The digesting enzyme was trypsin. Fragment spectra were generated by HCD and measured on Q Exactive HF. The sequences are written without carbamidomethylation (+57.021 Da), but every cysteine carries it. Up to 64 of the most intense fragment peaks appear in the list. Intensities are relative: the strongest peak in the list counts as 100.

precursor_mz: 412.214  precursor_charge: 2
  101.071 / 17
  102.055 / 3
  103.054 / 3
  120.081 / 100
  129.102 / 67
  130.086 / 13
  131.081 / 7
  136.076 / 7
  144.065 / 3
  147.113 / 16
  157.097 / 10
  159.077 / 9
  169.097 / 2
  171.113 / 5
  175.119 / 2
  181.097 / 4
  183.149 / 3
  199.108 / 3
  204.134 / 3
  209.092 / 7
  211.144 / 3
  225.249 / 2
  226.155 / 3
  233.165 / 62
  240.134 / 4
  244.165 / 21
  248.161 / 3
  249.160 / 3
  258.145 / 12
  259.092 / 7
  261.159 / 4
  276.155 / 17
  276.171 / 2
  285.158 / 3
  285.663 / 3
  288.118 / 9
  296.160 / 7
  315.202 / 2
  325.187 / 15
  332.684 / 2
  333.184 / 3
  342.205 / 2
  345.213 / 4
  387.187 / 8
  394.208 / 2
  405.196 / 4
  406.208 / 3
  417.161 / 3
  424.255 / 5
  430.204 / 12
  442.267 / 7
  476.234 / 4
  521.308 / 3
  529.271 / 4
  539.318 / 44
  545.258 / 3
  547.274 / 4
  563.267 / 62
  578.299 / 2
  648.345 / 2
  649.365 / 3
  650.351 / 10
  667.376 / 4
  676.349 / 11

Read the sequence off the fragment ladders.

Taking the precursor at m/z 412.214 with its charge of 2+, we get a neutral mass of 822.413 Da.

The y ions, taken from the C-terminus, build up from water plus a proton (19.018):
y1 147.113: +128.095 = K
y2 276.155: +129.042 = E
y3 405.196: +129.041 = E
y4 476.234: +71.038 = A
y5 563.267: +87.033 = S
y6 676.349: +113.082 = L/I
What is left from the last y ion to MH+: 147.07 = F

So the match is FISAEEK, and its mass works out to 822.412 Da. Note that the steps do not separate L from I.

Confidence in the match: confident
Peak assignments:
mz,ion
120.081,immonium F
129.102,y1-H2O
233.165,a2
563.267,y5
276.155,y2
147.113,y1
130.086,y1-NH3
258.145,y2-H2O
676.349,y6
288.118,int SAE
159.077,int SA
387.187,y3-H2O
131.081,int SA-CO
259.092,int EE
476.234,y4
405.196,y3
261.159,b2
417.161,int SAEE
102.055,immonium E
545.258,y5-H2O